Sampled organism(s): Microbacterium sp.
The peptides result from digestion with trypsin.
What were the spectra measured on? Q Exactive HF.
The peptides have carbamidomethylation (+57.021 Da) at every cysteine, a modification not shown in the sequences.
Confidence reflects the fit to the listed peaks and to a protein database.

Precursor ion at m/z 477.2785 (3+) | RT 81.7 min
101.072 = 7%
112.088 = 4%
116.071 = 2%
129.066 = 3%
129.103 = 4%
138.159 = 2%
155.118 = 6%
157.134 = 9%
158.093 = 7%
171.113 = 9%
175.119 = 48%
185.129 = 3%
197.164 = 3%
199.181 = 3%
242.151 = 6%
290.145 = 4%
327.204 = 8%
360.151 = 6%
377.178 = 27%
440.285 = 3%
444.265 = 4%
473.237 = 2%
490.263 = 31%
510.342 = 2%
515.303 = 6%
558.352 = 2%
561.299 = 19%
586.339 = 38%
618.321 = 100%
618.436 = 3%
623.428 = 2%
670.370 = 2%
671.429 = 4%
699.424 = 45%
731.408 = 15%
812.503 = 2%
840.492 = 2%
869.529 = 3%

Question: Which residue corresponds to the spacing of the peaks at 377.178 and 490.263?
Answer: The two peaks differ by 113.085; this matches leucine or isoleucine (L/I), residue mass 113.084.

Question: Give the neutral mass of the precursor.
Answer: M = (m/z − 1.00728) × 3 = 1428.814 Da.

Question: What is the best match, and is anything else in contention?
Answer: KMIAAALLGALSDR, 99%

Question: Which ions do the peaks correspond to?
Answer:
internal GA-CO 101.072
imm R-NH3 112.088
internal GA 129.066
internal IA-CO 157.134
y1-NH3+ 158.093
internal LG 171.113
y1+ 175.119
internal IA 185.129
internal LGA 242.151
y2+ 290.145
internal IAAA 327.204
y3-NH3+ 360.151
y3+ 377.178
b4+ 444.265
y4-NH3+ 473.237
y4+ 490.263
b5+ 515.303
y5+ 561.299
b6+ 586.339
y6+ 618.321
a7+ 671.429
b7+ 699.424
y7+ 731.408
b8+ 812.503
b9+ 869.529

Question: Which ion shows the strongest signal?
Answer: The peak at m/z 618.321 is y6+: the last 6 residues (GALSDR), charge 1+.

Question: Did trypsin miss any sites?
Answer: The peptide has 1, after K1.

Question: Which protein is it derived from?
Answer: Large ribosomal subunit protein uL4 (rplD, A0A147EX55, Microbacterium testaceum), residues 108 to 121; number of other genes with the same peptide: 1.

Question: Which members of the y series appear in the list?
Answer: y1, y2, y3, y4, y5, y6 and y7.